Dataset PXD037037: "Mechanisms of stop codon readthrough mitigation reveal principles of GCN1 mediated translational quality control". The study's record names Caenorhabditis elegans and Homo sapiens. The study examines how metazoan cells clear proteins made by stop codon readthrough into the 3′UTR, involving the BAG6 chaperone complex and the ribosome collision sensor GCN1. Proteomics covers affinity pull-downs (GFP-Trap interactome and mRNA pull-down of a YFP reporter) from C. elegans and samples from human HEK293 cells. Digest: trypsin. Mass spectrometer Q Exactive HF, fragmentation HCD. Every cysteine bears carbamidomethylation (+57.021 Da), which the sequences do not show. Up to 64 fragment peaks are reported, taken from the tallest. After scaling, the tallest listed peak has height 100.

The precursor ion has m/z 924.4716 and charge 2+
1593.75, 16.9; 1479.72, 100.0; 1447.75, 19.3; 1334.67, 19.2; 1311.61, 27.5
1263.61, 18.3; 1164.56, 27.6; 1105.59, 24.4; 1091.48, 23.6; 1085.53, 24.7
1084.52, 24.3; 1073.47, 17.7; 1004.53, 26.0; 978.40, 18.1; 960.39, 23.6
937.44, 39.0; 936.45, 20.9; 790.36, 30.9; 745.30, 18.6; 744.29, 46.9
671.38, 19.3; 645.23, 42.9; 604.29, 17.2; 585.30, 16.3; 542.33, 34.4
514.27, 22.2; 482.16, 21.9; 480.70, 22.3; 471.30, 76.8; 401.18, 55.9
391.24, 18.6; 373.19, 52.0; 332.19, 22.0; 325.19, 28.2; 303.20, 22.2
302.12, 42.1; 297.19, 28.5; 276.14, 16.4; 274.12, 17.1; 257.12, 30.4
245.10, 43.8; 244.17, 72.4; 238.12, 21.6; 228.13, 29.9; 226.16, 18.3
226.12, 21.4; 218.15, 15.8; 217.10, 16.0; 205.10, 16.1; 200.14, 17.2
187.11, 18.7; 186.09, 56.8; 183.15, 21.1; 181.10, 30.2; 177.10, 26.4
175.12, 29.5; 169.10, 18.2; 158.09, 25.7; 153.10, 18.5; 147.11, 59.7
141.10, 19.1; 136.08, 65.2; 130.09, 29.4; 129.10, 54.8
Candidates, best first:
* PM[Oxidation]GVLALLDEECLFPK [medium, 65%]
* P[Oxidation]MGVLALLDEECLFPK [very low, 35%]
From protein: Myosin-11 (nmy-1, Q20641)
Residues: 532-547
Taxon: Caenorhabditis elegans
Observed mass: 1846.929 Da
Assigned peaks (top candidate): 147.11 = y1 +K, 244.17 = y2 +P, 391.24 = y3 +F, 1263.61 = y10, 1334.67 = y11 +A, 1447.75 = y12 +L, 245.10 = b2 +PM[Oxidation], 302.12 = b3 +G, 401.18 = b4 +V, 514.27 = b5 +L, 585.30 = b6 +A, 129.10 = y1-H2O, 130.09 = y1-NH3, 226.16 = y2-H2O, 181.10 = b2-CH4SO, 238.12 = b3-CH4SO, 217.10 = a2, 274.12 = a3, 373.19 = a4